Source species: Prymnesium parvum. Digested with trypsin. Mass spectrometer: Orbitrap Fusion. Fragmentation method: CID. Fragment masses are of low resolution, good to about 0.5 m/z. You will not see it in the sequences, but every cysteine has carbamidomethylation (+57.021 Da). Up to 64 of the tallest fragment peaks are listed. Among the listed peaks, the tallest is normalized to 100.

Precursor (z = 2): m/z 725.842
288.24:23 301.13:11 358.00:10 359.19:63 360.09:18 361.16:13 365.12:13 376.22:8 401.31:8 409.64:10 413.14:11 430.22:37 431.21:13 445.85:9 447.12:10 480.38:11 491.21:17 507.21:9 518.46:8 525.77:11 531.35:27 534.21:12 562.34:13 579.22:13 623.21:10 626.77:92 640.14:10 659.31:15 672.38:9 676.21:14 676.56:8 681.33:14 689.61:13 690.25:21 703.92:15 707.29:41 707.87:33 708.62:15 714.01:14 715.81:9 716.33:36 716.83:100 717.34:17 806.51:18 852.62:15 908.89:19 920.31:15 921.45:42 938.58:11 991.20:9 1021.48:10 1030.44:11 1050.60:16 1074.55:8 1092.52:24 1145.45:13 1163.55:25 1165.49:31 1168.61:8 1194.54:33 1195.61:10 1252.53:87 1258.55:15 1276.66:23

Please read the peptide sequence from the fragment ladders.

Precursor record: m/z 725.842 | charge 2+ | neutral mass 1449.669 Da.

The y series goes from the C-terminus, and its starting value is water plus a proton (19.018):
y2 288.24: +269.22 = maybe L/I + R; order not shown
y3 359.19: +70.95 = A
y4 430.22: +71.03 = A
y5 531.35: +101.13 = T
y6 659.31: +127.96 = K/Q
y7 806.51: +147.20 = a gap consistent with F, or M(+15.99)
y8 921.45: +114.94 = D
y9 1050.60: +129.15 = E
y10 1165.49: +114.89 = D
y11 1252.53: +87.04 = S
The gap from the last y ion to the whole peptide (MH+) is 198.15, which corresponds to maybe P + T, or V + V; order not shown

Beginning at a proton (1.007), read the b ions from the N-terminus:
b(n) 401.31: +400.30 = an unassigned stretch
b(n) 920.31: +519.00 = an unassigned stretch
b(n) 1021.48: +101.17 = T
b(n) 1092.52: +71.04 = A
b(n) 1163.55: +71.03 = A
b(n) 1276.66: +113.11 = L/I
Difference between MH+ less water and the last b ion: 156.01 = R

So far the sequence reads {198.15}SDED{147.20}(K/Q)TAALR, with masses in place of the unread parts. Read L as L or I.

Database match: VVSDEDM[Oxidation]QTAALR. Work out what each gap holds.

198.15 = VV (calculated 198.137)
147.20 = M[Oxidation] (calculated 147.035)
Whole peptide: calculated 1449.677 Da, measured 1449.669.

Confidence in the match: 99%
Annotated peaks:
y2: 288.24
y3: 359.19
y3 M+1: 360.09
b4: 401.31
y4: 430.22
y4 M+1: 431.21
y9++: 525.77
y5: 531.35
y11++: 626.77
y6: 659.31
y12++: 676.56
parent-H2O++: 716.83
y7: 806.51
b8: 920.31
y8: 921.45
b9: 1021.48
y9: 1050.60
b10-H2O: 1074.55
b10: 1092.52
b11-H2O: 1145.45
b11: 1163.55
y10: 1165.49
y11: 1252.53
b12-H2O: 1258.55
b12: 1276.66